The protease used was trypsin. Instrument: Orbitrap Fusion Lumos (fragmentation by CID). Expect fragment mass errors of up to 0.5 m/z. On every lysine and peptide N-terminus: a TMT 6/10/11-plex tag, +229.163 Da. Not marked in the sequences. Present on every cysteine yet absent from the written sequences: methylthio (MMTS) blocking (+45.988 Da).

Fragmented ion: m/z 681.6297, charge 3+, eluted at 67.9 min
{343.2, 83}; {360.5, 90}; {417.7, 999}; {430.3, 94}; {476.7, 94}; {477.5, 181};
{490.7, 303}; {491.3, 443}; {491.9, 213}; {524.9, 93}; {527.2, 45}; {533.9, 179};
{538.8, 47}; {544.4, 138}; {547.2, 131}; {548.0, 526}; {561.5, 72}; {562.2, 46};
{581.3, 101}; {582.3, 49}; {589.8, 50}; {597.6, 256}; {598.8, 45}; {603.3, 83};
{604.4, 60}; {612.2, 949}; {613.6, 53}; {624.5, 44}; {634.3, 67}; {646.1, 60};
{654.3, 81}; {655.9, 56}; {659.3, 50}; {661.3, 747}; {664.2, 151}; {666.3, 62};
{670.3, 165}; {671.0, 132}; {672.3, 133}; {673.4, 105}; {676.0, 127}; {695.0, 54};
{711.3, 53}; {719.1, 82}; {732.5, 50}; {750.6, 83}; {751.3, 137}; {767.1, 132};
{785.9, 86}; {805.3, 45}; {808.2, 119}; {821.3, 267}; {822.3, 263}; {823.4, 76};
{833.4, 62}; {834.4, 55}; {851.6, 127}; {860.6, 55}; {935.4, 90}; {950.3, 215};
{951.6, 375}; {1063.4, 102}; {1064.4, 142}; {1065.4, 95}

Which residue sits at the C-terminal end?
Arginine (R).

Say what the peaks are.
{"343.2": "y3", "430.3": "y4", "544.4": "y5", "672.3": "y6", "821.3": "y7", "950.3": "y8", "1063.4": "y9", "581.3": "b3", "833.4": "b5", "490.7": "b6++", "547.2": "b7++", "612.2": "b8++", "750.6": "b10++", "527.2": "y5-NH3", "805.3": "a5", "654.3": "y6-H2O or y11-H2O++", "582.3": "b3 isotope"}

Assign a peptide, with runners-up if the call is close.
TTCHDFLECQNSPAR
Estimated confidence: near certain

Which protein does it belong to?
Fibulin-2 (FBLN2, P98095), residues 1071 to 1085.

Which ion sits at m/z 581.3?
m/z 581.3 = b3; the first 3 residues (TTC), charge 1+.

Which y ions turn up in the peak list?
y3, y4, y5, y6, y7, y8 and y9.

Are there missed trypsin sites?
Missed cleavages: none.